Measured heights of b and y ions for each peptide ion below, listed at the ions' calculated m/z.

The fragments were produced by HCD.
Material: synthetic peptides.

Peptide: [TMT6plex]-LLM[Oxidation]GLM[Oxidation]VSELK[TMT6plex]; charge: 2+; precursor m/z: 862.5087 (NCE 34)
343.254 100 b(1)
376.276 70 y(1)
456.338 70 b(2)
489.360 50 y(2)
603.374 20 b(3)
618.402 20 y(3)
705.434 40 y(4)
773.479 20 b(5)
804.503 30 y(5)

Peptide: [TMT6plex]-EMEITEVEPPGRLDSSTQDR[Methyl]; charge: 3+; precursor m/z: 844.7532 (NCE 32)
189.135 22 y(1)
359.213 7 b(1)
490.253 4 b(2)
619.296 9 b(3)
620.300 3 y(5)
623.313 1 y(11)²⁺
671.839 100 y(12)²⁺
707.332 14 y(6)
732.380 7 b(4)
785.895 9 y(14)²⁺
799.408 4 b(12)²⁺
822.359 1 y(7)
833.428 4 b(5)
850.416 3 y(15)²⁺
900.940 4 y(16)²⁺
913.464 12 b(14)²⁺
935.443 2 y(8)
957.482 6 y(17)²⁺
962.470 12 b(6)
1022.003 3 y(18)²⁺
1061.539 7 b(7)
1087.523 4 y(19)²⁺
1172.562 16 b(19)²⁺
1190.581 35 b(8)

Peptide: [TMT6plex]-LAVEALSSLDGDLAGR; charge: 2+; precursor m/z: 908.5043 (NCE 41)
175.119 27 y(1)
232.140 8 y(2)
303.178 10 y(3)
343.254 62 b(1)
414.291 74 b(2)
416.262 100 y(4)
513.360 30 b(3)
531.289 4 y(5)
588.310 93 y(6)
642.402 47 b(4)
703.337 5 y(7)
713.440 37 b(5)
816.421 3 y(8)
826.524 13 b(6)
903.453 4 y(9)
913.556 6 b(7)
990.485 7 y(10)
1000.588 2 b(8)
1103.569 4 y(11)
1174.606 9 y(12)
1228.699 2 b(10)
1303.649 5 y(13)
1400.747 3 b(12)
1402.717 4 y(14)
1473.754 6 y(15)

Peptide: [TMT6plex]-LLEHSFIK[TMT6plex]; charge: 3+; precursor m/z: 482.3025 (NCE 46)
343.254 78 b(1)
361.724 21 b(4)²⁺
376.276 57 y(1)
405.240 5 b(5)²⁺
456.338 65 b(2)
489.360 29 y(2)
585.381 100 b(3)
636.428 11 y(3)
722.440 3 b(4)
723.460 10 y(4)
809.472 2 b(5)

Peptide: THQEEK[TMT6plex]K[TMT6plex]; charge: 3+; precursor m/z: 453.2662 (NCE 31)
239.114 39 b(2)
367.172 4 b(3)
367.270 6 y(2)²⁺
376.276 4 y(1)
431.792 9 y(3)²⁺
496.313 35 y(4)²⁺
560.342 100 y(5)²⁺